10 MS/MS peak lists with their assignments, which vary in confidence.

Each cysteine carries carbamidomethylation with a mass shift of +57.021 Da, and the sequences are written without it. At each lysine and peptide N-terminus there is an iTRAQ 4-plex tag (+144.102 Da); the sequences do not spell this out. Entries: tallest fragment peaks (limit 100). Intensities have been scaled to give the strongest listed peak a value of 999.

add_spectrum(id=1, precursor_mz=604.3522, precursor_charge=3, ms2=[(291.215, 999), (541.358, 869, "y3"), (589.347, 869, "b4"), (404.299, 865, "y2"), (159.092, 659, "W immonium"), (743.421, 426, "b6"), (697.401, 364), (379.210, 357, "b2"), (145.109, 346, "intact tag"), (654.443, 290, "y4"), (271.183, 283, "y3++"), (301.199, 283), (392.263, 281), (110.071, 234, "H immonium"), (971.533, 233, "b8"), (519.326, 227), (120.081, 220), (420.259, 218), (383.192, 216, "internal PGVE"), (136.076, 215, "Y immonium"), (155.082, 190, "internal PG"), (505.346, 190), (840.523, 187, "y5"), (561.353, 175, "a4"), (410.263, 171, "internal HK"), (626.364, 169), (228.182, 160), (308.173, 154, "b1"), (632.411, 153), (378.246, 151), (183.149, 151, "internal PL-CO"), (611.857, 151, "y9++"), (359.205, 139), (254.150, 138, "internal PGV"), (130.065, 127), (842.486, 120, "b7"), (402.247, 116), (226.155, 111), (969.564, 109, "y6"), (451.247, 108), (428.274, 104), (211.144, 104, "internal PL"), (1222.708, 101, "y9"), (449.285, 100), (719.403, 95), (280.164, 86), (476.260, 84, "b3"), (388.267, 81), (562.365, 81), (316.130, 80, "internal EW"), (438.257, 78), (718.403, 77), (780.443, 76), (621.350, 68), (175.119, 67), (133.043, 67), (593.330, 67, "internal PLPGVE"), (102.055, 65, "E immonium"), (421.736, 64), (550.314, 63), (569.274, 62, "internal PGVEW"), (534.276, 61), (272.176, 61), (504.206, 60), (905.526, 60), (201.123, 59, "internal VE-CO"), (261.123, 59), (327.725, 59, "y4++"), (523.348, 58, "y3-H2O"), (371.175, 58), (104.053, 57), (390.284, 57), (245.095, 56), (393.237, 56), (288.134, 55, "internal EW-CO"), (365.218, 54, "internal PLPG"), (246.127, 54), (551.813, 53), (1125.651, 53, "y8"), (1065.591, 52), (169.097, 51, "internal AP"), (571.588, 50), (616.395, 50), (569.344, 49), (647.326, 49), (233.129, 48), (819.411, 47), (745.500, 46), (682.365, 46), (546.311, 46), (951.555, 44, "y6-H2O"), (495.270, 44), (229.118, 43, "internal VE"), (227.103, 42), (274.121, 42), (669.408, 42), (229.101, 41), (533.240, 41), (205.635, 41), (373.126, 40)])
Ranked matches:
* YAPLPGVEWIHKL - 99%

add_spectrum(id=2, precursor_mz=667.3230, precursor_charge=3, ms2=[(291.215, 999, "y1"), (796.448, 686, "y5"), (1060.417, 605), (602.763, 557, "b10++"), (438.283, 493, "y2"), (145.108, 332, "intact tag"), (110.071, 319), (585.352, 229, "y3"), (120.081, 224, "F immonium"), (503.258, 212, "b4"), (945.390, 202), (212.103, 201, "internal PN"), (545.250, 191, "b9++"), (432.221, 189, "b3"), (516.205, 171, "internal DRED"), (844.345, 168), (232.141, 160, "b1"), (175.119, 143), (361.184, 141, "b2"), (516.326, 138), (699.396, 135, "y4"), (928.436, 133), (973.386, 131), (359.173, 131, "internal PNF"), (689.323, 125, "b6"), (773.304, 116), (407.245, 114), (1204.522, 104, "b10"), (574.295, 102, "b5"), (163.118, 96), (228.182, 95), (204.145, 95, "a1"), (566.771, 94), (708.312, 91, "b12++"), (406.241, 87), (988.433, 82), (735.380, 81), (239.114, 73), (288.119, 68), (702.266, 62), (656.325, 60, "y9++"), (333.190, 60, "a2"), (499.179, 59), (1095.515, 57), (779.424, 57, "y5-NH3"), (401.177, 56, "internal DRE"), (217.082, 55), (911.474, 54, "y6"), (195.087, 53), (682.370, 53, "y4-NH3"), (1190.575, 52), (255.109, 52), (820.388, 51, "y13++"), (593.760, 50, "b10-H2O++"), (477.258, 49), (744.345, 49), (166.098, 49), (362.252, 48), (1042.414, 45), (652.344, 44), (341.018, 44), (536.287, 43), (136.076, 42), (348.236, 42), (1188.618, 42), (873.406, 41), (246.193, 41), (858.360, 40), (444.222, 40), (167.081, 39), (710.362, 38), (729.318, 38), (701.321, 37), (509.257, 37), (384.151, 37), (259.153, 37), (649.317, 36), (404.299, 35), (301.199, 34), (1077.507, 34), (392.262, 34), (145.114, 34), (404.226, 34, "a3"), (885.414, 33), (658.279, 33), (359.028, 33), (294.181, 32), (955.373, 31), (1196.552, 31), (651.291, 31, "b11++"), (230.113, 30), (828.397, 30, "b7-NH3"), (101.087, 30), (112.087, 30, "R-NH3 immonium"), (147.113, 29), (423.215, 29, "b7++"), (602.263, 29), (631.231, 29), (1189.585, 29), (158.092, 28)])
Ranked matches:
* SEAAADREDDPNFFK - 99%

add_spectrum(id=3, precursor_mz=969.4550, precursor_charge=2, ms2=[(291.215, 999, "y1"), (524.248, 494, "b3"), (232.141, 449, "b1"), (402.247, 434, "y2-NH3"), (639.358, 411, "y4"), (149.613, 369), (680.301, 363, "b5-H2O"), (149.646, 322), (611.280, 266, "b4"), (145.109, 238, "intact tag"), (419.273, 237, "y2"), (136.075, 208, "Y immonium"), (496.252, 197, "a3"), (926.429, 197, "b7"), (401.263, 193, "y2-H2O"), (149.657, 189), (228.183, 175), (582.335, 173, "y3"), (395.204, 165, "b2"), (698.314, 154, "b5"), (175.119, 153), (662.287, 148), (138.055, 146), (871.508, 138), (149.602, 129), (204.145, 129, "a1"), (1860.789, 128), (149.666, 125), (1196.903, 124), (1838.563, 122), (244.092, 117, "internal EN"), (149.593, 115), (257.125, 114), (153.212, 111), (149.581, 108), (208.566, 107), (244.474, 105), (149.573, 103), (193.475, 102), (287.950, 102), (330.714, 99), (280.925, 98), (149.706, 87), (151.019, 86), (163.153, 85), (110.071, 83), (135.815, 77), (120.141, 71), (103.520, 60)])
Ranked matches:
* SYESSIDENEGYQK at M+1 - 99%

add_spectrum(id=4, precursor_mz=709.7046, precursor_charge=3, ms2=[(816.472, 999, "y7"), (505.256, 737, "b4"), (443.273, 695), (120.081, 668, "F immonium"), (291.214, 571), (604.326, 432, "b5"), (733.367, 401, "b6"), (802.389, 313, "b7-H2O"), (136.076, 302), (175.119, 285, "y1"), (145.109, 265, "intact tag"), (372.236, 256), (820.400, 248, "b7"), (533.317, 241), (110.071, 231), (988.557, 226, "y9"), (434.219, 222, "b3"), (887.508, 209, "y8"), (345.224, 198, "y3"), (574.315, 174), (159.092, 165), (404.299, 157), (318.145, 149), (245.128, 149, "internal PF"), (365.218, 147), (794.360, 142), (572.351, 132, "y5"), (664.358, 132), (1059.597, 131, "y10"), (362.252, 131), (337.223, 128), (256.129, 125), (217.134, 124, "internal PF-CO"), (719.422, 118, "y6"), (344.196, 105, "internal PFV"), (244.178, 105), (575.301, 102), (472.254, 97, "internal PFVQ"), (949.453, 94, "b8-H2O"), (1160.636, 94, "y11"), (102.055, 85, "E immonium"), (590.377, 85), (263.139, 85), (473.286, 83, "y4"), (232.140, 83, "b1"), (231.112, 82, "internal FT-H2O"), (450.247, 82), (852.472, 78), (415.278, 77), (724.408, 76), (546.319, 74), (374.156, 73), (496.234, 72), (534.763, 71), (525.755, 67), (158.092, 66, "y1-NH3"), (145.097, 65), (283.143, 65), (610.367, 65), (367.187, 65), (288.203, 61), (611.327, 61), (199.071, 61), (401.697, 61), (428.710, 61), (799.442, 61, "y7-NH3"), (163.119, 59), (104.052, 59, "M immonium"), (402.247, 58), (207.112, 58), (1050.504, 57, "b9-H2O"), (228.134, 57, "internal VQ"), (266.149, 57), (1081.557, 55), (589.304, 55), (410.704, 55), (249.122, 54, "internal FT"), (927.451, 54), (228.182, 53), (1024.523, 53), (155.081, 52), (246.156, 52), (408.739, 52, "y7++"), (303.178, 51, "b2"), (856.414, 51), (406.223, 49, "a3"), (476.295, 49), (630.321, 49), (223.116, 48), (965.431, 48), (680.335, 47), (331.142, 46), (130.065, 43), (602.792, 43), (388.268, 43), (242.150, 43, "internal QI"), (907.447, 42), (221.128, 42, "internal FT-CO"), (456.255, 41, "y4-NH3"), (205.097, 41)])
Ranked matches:
* SAMAVESFTATAPFVQIGR - 99%

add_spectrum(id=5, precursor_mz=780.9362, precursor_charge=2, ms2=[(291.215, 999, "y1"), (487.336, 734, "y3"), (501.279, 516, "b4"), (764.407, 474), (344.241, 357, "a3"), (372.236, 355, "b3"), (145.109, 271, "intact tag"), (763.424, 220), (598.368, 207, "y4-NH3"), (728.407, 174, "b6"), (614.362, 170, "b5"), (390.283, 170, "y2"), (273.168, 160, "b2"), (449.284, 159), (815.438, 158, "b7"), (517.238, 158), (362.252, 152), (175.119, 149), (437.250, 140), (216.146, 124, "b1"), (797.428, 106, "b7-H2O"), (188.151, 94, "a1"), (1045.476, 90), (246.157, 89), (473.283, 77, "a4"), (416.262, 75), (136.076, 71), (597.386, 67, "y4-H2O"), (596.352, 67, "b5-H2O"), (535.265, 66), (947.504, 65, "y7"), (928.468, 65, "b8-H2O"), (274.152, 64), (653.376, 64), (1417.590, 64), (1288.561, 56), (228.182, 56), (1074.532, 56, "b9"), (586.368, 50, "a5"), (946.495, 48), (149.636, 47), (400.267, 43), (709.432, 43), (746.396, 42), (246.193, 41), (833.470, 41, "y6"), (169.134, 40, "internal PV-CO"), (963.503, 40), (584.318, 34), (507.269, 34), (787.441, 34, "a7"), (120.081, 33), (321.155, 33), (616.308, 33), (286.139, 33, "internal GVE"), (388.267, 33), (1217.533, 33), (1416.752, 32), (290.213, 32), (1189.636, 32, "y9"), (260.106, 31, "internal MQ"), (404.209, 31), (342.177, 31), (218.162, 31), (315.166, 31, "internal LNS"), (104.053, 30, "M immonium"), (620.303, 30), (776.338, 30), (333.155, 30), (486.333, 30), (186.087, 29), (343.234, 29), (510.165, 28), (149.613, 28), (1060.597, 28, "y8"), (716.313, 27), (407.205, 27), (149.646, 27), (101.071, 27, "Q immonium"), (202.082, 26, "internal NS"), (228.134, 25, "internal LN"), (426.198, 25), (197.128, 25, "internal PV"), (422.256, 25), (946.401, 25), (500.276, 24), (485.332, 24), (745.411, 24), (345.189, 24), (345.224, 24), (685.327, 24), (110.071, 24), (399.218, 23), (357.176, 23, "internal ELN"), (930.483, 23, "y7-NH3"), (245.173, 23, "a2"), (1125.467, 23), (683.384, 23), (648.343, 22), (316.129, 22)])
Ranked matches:
* AGVELNSMQPVK - 99%

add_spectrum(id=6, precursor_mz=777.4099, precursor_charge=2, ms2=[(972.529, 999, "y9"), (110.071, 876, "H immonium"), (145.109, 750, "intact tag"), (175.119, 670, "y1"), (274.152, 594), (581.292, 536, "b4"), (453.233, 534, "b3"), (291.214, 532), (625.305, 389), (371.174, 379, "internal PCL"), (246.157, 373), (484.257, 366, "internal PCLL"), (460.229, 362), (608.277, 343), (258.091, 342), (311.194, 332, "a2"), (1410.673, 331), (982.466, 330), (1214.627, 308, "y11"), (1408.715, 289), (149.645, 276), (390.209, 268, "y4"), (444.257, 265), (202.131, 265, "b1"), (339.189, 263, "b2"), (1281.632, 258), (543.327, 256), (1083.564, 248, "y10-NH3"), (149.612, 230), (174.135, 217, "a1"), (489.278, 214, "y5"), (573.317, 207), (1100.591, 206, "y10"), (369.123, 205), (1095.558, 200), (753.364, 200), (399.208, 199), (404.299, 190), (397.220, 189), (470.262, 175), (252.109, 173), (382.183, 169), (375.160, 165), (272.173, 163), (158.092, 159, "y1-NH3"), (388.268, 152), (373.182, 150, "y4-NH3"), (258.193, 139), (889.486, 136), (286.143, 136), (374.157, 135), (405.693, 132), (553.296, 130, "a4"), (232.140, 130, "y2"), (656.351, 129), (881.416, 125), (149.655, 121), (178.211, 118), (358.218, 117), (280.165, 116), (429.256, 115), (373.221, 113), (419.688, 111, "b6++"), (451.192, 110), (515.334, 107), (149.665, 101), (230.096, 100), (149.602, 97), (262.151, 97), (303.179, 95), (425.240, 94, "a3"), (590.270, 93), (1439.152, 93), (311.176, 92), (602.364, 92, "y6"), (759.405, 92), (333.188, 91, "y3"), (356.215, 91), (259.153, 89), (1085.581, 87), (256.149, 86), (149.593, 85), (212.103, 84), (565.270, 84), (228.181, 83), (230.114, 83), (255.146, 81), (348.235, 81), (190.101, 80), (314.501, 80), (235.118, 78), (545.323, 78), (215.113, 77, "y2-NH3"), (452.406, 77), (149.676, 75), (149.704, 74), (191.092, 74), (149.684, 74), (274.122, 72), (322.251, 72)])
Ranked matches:
* GHNQPCLLVGTGR at M+1 - 99%

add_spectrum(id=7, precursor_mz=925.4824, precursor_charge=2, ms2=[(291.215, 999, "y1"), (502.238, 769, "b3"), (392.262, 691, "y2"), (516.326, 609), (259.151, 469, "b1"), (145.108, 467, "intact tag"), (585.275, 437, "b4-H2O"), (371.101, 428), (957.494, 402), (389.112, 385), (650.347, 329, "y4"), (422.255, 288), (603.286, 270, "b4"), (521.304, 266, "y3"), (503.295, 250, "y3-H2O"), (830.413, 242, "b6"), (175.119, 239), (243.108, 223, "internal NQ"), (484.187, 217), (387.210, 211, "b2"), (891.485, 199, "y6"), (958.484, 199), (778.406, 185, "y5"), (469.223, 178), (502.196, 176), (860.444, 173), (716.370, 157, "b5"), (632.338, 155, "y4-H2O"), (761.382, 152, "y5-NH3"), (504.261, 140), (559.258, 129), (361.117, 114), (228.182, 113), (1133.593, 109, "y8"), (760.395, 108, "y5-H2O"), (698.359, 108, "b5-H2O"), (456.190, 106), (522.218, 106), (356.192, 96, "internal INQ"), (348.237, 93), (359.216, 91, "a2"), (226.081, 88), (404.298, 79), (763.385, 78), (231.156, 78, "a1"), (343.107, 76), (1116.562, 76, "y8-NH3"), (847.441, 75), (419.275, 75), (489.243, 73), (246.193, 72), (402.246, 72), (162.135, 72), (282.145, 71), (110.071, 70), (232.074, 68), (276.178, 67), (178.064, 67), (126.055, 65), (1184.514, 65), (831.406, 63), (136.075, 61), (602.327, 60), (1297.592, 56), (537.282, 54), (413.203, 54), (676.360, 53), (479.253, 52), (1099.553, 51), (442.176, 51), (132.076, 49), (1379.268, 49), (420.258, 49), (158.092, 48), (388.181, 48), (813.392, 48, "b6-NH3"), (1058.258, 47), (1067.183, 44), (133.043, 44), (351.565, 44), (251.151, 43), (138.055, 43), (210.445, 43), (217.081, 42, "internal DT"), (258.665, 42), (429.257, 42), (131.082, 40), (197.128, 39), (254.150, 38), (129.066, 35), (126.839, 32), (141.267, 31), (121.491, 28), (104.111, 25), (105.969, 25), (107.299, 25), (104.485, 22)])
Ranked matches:
* NQDTINQLQEETK at M+1 - 99%

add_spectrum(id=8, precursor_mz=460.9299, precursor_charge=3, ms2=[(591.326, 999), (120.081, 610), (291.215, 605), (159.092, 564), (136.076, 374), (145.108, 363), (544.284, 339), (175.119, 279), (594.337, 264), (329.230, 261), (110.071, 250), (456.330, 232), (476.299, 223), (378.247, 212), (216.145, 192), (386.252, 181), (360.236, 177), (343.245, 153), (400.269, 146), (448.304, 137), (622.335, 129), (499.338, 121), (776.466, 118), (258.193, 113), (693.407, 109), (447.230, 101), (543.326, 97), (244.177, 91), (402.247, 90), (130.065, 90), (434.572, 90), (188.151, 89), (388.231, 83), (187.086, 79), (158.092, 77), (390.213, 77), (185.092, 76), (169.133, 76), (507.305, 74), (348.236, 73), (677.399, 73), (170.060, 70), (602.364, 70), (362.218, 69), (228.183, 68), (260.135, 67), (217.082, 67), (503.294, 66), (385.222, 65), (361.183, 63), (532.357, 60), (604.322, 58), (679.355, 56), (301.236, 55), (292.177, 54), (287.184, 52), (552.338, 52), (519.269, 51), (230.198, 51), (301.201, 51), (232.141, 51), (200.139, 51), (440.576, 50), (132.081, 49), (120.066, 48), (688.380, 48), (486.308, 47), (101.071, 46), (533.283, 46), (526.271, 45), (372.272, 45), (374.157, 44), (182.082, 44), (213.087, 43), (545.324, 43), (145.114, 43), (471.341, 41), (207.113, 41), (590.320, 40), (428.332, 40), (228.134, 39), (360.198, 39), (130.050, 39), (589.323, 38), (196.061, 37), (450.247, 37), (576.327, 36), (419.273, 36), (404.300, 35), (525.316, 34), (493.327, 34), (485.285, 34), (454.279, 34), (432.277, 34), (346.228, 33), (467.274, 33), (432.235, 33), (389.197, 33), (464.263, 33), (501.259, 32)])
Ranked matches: unassigned

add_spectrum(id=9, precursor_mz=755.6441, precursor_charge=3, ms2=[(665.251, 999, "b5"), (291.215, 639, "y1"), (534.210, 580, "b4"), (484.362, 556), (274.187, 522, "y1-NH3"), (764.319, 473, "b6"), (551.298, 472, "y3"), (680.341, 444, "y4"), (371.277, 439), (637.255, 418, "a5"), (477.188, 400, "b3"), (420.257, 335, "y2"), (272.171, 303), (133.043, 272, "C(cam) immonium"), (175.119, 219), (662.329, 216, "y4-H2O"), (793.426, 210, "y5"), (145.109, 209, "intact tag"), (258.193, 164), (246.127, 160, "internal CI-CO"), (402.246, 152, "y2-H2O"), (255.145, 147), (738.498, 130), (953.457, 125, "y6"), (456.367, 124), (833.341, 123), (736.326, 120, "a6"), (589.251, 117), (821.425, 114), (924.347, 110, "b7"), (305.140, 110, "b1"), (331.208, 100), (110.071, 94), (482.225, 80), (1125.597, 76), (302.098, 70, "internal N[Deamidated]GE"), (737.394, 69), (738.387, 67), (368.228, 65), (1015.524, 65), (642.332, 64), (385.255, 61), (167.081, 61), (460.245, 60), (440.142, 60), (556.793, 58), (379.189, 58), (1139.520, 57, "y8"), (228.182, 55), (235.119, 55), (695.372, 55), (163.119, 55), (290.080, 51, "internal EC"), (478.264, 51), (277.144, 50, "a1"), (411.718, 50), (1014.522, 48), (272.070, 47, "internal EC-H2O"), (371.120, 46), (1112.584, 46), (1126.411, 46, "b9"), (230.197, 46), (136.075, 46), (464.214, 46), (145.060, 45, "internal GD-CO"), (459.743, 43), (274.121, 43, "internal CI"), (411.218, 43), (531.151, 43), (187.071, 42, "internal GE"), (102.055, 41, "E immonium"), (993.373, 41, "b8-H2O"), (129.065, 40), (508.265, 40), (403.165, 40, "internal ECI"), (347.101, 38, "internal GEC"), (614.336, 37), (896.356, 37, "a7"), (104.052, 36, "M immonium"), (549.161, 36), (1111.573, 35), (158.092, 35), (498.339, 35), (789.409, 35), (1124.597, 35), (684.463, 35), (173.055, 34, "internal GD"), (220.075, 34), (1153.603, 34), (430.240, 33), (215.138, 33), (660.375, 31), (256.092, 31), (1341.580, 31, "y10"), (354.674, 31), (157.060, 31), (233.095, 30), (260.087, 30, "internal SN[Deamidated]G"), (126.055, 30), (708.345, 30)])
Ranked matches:
* CGDGMVCSN[Deamidated]GECIEMEK - 99%

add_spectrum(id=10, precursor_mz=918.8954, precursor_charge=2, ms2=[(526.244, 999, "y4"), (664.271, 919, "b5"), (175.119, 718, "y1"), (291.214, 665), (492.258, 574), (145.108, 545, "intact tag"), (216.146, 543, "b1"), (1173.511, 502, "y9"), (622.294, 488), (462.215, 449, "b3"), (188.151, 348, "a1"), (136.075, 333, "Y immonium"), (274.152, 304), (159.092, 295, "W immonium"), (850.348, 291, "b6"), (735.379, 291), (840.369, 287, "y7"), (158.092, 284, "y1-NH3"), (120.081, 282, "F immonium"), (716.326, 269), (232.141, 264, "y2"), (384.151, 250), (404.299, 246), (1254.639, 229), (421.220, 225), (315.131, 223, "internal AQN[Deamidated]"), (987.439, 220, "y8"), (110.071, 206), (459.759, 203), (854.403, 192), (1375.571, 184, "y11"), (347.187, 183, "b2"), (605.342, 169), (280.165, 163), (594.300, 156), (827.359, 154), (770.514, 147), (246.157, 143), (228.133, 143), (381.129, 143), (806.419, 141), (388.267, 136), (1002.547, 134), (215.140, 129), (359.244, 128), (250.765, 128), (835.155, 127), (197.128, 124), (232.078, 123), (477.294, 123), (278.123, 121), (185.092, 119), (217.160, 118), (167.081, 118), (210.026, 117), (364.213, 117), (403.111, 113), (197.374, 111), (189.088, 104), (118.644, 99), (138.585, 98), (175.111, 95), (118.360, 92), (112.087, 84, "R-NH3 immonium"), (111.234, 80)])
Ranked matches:
* AMDSDWFAQN[Deamidated]YMGR - 98%

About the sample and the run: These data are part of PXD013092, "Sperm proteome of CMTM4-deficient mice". In terms of species, the sample is from Mus musculus. Recorded for this sample: material: sperm; itraq mix: Cmtm4 knockout and wild type. Proteolysis was carried out with trypsin. The mass spectrometer was Q Exactive.